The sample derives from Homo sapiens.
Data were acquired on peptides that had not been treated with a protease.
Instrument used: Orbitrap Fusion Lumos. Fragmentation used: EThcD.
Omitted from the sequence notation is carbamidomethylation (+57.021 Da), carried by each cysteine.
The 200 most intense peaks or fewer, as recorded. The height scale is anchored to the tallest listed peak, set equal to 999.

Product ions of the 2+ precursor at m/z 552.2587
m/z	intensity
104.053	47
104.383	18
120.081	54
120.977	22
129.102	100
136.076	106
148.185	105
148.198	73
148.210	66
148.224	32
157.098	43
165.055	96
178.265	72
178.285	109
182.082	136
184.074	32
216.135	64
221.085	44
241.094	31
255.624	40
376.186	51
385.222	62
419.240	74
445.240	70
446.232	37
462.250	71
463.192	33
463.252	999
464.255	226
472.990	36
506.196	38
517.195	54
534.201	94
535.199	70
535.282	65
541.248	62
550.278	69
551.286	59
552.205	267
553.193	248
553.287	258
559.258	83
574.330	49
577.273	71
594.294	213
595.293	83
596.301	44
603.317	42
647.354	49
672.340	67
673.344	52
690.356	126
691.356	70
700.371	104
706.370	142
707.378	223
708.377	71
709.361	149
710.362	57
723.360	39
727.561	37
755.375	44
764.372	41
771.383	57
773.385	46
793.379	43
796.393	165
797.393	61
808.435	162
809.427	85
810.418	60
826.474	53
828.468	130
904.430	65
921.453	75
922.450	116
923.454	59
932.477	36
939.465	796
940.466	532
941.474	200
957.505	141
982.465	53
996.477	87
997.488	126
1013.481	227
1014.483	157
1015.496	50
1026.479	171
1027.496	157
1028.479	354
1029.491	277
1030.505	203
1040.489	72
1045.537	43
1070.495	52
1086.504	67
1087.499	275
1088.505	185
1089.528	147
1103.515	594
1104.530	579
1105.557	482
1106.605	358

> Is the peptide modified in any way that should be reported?
No, nothing to report.

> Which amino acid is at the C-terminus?
Tyrosine, symbol Y.

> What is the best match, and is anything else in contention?
  ETSKMITMY	0.98

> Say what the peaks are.
imm M = 104.053 | imm Y = 136.076 | y1 = 182.082 | int SK = 216.135 | b4 = 446.232 | c4 = 463.252 | c4 isotope = 464.255 | b5-18 = 559.258 | b5 = 577.273 | c5 = 594.294 | c5 isotope = 595.293 | c5 2nd isotope = 596.301 | b6-18 = 672.340 | b6-18 isotope = 673.344 | b6 = 690.356 | b6 isotope = 691.356 | c6-1 = 706.370 | c6 = 707.378 | c6 isotope = 708.377 | z6+1 = 771.383 | b7-18 = 773.385 | c7 = 808.435 | b8-18 = 904.430 | b8 = 922.450 | b8 isotope = 923.454 | c8 = 939.465 | c8 isotope = 940.466 | c8 2nd isotope = 941.474 | p = 1103.515

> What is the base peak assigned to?
That's c4 at m/z 463.252, in other words the first 4 residues (ETSK), charge 1+.